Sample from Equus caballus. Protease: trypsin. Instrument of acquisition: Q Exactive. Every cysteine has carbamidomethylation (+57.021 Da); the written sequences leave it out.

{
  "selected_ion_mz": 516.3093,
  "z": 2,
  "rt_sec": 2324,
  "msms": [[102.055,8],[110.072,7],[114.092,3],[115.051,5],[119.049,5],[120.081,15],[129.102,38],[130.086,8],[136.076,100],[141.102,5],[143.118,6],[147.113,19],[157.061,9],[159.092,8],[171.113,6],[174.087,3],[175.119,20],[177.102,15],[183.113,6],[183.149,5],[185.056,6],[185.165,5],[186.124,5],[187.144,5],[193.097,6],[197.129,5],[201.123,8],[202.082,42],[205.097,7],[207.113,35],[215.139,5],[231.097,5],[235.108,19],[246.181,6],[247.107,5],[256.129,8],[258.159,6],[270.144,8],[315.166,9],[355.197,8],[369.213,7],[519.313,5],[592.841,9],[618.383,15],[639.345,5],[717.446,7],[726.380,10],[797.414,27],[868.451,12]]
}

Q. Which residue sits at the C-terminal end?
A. K = lysine.

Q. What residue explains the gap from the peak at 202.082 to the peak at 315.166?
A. A difference of 113.084 is observed; it matches leucine or isoleucine (L/I), residue mass 113.084.

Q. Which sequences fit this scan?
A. SNLVVTATVK - 99%

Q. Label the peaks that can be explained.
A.
  202.082 b2
  129.102 y1-H2O
  147.113 y1
  618.383 y6
  315.166 b3
  130.086 y1-NH3
  717.446 y7
  185.056 b2-NH3
  246.181 y2
  519.313 y5
  174.087 a2

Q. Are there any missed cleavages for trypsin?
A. No missed cleavages.